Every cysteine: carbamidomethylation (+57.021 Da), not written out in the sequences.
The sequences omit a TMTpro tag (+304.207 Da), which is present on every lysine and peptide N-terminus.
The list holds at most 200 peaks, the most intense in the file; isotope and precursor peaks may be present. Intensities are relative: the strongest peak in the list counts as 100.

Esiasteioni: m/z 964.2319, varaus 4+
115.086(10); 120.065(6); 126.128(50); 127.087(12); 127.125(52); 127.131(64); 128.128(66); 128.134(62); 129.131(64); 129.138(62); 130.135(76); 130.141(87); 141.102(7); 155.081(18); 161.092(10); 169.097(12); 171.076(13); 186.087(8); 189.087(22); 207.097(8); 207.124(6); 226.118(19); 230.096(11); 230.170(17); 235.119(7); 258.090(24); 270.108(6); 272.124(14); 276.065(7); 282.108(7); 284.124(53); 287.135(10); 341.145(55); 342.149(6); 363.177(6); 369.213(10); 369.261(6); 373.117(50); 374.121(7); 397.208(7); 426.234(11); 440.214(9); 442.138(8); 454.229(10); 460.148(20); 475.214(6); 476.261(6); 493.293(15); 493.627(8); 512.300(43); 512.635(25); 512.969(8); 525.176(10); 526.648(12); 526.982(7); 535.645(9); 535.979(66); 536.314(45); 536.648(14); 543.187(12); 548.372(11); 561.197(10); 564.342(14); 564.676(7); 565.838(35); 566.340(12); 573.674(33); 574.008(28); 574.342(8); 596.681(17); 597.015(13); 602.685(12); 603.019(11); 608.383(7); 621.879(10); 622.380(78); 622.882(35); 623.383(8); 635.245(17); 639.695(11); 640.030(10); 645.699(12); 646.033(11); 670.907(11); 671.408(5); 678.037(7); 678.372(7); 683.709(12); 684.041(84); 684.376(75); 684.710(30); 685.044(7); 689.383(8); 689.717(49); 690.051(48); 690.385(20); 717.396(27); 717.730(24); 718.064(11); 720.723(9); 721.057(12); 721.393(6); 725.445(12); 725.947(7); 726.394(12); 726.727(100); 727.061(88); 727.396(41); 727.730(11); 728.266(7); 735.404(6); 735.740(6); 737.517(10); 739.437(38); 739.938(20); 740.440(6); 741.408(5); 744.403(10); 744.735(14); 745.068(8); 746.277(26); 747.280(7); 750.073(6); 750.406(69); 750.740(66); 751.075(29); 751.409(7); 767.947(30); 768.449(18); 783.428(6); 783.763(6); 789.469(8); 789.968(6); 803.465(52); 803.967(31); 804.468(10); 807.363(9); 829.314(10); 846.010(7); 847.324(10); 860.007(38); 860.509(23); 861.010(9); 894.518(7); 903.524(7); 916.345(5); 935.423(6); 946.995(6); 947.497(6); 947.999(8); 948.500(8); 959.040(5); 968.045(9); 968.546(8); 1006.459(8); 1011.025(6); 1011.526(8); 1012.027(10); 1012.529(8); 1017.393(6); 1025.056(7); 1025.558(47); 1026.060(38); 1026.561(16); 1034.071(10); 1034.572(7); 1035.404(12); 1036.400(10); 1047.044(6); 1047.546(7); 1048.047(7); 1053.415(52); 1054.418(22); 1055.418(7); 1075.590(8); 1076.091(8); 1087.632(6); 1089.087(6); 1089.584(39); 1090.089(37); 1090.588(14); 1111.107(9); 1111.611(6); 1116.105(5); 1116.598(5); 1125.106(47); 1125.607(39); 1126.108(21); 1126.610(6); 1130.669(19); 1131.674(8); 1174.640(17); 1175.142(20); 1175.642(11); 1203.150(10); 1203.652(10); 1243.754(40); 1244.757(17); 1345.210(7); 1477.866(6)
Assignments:
120.065: y1
126.128: tag reporter
127.087: int GP-CO
127.125: tag reporter
127.131: tag reporter
128.128: tag reporter
128.134: tag reporter
129.131: tag reporter
129.138: tag reporter
130.135: tag reporter
130.141: tag reporter
141.102: int PA-CO
155.081: int GP
169.097: int PA
186.087: int GQ
189.087: y2-H2O
207.097: y2
207.124: int PH-CO
226.118: int GPA
230.096: int PC-CO
235.119: int PH
258.090: int PC
276.065: int CD
284.124: int PAD
287.135: int TGQ
341.145: int GPAD
342.149: int GPAD M+1
363.177: int PHGA
369.261: b1^2+
373.117: int PCD
374.121: int PCD M+1
397.208: int PADI
460.148: int PCDS
475.214: y5-H2O
476.261: int PHGAI
493.293: b7^3+
493.627: b7^3+ M+1
512.300: b8^3+
512.635: b8^3+ M+1
512.969: b8^3+ M+2
535.979: b9^3+
536.314: b9^3+ M+1
536.648: b9^3+ M+2
561.197: int PCDST
565.838: b4^2+
566.340: b4^2+ M+1
573.674: b10^3+
574.008: b10^3+ M+1
574.342: b10^3+ M+2
602.685: b11^3+
603.019: b11^3+ M+1
622.380: b5^2+
622.882: b5^2+ M+1
623.383: b5^2+ M+2
645.699: b12^3+
646.033: b12^3+ M+1
670.907: b6^2+
671.408: b6^2+ M+1
684.041: b13^3+
684.376: b13^3+ M+1
684.710: b13^3+ M+2
685.044: b13^3+ M+3
726.727: b14^3+
727.061: b14^3+ M+1
727.396: b14^3+ M+2
727.730: b14^3+ M+3
737.517: b1
739.437: b7^2+
739.938: b7^2+ M+1
740.440: b7^2+ M+2
750.406: b15^3+
750.740: b15^3+ M+1
751.075: b15^3+ M+2
751.409: b15^3+ M+3
767.947: b8^2+
768.449: b8^2+ M+1
783.428: b16^3+
783.763: b16^3+ M+1
803.465: b9^2+
803.967: b9^2+ M+1
804.468: b9^2+ M+2
860.007: b10^2+
860.509: b10^2+ M+1
861.010: b10^2+ M+2
894.518: b11-H2O^2+
903.524: b11^2+
959.040: b12-H2O^2+
968.045: b12^2+
968.546: b12^2+ M+1
1025.558: b13^2+
1026.060: b13^2+ M+1
1026.561: b13^2+ M+2
1035.404: y10-H2O
1036.400: y10-H2O M+1
1053.415: y10
1054.418: y10 M+1
1055.418: y10 M+2
1089.584: b14^2+
1090.089: b14^2+ M+1
1090.588: b14^2+ M+2
1116.105: b15-H2O^2+
1116.598: b15-H2O^2+ M+1
1125.106: b15^2+
1125.607: b15^2+ M+1
1126.108: b15^2+ M+2
1126.610: b15^2+ M+3
1130.669: b4
1131.674: b4 M+1
1174.640: b16^2+
1175.142: b16^2+ M+1
1175.642: b16^2+ M+2
1203.150: b17^2+
1203.652: b17^2+ M+1
1243.754: b5
1244.757: b5 M+1
1477.866: b7
Call: KYTELPHGAISEDQAVGPADIPCDSTGQTST
P(correct): 0.99
Alternatives: -
Mods: only the fixed ones
Precursor mass error: +0.3 ppm
Explained intensity: 77%
Cleavages seen: 18 of 30
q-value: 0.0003
From protein: dCTP pyrophosphatase 1 (DCTPP1, Q9H773)
Position in protein: 140-170
Species: Homo sapiens
Precursor neutral mass: 3852.898 Da

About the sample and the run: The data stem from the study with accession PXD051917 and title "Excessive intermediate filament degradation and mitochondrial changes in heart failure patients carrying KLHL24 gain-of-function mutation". The specimen is from Homo sapiens. Enzymatic digestion was performed using trypsin. The fragmentation method was HCD, and the measurements were made on Orbitrap Exploris 480.